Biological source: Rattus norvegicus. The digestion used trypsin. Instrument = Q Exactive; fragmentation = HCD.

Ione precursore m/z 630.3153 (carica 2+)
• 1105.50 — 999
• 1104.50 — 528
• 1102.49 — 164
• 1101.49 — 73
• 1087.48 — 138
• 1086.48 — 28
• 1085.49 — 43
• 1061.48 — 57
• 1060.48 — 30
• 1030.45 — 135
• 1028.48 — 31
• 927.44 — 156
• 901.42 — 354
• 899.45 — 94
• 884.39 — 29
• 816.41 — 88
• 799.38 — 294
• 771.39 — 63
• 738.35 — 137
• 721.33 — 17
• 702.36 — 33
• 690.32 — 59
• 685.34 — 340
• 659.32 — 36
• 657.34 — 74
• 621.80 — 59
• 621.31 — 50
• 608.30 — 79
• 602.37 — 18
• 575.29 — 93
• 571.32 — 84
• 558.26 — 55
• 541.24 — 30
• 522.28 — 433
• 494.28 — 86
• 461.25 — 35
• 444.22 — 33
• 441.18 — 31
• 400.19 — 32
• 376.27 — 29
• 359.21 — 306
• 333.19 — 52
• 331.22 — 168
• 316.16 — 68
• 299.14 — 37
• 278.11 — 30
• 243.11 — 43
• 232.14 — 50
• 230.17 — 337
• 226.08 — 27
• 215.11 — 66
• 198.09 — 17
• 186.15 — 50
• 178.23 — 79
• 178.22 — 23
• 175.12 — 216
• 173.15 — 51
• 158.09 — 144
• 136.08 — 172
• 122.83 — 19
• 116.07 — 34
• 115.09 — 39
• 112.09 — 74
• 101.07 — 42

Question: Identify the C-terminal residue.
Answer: Arginine, written R.

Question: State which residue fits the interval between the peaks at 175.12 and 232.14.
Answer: The residue matching the gap of 57.02 is glycine (G), residue mass 57.02.

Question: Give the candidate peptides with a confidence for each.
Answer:
1) (+229.16)-EYYNQTGR [0.99]

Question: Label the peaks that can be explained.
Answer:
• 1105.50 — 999 ?
• 1104.50 — 528 ?
• 1102.49 — 164 ?
• 1101.49 — 73 ?
• 1087.48 — 138 ?
• 1086.48 — 28 ?
• 1085.49 — 43 ?
• 1061.48 — 57 ?
• 1060.48 — 30 ?
• 1030.45 — 135 ?
• 1028.48 — 31 b6
• 927.44 — 156 b5
• 901.42 — 354 y7
• 899.45 — 94 a5
• 884.39 — 29 y7-17
• 816.41 — 88 ?
• 799.38 — 294 b4
• 771.39 — 63 a4
• 738.35 — 137 y6
• 721.33 — 17 y6-17
• 702.36 — 33 ?
• 690.32 — 59 ?
• 685.34 — 340 b3
• 659.32 — 36 ?
• 657.34 — 74 a3
• 621.80 — 59 precursor-17(2+)
• 621.31 — 50 precursor-18(2+)
• 608.30 — 79 ?
• 602.37 — 18 ?
• 575.29 — 93 y5
• 571.32 — 84 ?
• 558.26 — 55 y5-17
• 541.24 — 30 ?
• 522.28 — 433 b2
• 494.28 — 86 a2
• 461.25 — 35 y4
• 444.22 — 33 y4-17
• 441.18 — 31 internal-YYN
• 400.19 — 32 ?
• 376.27 — 29 ?
• 359.21 — 306 b1
• 333.19 — 52 y3
• 331.22 — 168 a1
• 316.16 — 68 y3-17
• 299.14 — 37 ?
• 278.11 — 30 internal-YN
• 243.11 — 43 internal-NQ
• 232.14 — 50 y2
• 230.17 — 337 whole tag
• 226.08 — 27 ?
• 215.11 — 66 y2-17
• 198.09 — 17 ?
• 186.15 — 50 ?
• 178.23 — 79 ?
• 178.22 — 23 ?
• 175.12 — 216 y1
• 173.15 — 51 ?
• 158.09 — 144 y1-17
• 136.08 — 172 Imm-Y
• 122.83 — 19 ?
• 116.07 — 34 ?
• 115.09 — 39 ?
• 112.09 — 74 Imm-R-17
• 101.07 — 42 Imm-Q

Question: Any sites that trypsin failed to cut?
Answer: Zero.

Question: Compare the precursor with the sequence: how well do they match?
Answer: Calculation gives m/z 630.3145, hence an error of +1.2 ppm.

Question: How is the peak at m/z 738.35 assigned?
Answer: Peak m/z 738.35 -> y6: the last 6 residues (YNQTGR), charge 1+.

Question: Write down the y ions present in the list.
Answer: y1, y2, y3, y4, y5, y6 and y7.